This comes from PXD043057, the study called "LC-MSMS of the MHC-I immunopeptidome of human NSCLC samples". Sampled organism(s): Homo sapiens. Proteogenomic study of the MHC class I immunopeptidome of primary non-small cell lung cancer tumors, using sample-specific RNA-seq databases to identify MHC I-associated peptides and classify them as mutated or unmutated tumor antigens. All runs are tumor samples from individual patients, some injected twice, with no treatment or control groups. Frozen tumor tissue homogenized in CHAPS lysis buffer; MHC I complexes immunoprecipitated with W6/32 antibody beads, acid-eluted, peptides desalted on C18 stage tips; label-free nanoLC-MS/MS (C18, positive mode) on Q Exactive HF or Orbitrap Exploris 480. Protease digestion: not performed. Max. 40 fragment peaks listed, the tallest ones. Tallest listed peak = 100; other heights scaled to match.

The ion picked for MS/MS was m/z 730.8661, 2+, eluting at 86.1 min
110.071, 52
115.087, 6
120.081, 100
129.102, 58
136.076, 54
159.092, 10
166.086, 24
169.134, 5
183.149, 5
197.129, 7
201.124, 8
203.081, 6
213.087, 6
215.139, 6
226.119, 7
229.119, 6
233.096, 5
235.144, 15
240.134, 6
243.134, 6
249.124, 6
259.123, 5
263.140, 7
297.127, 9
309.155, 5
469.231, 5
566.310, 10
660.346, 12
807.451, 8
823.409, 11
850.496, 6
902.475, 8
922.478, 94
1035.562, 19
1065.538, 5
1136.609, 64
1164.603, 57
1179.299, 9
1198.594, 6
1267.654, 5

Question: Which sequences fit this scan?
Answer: {"VYFRIQDLEMF": "99%"}

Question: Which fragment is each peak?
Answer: 120.081 = imm. F, 136.076 = imm. Y, 166.086 = y1, 201.124 = internal-DL-CO, 215.139 = internal-LE-CO, 229.119 = internal-DL, 235.144 = a2, 243.134 = internal-LE, 263.140 = b2, 297.127 = y2, 566.310 = b4, 807.451 = b6, 922.478 = b7, 1035.562 = b8, 1136.609 = a9, 1164.603 = b9, 1198.594 = y9

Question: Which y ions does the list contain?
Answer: y1, y2 and y9.

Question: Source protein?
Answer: Interleukin-17 receptor A (IL17RA, Q96F46), residues 532 to 542.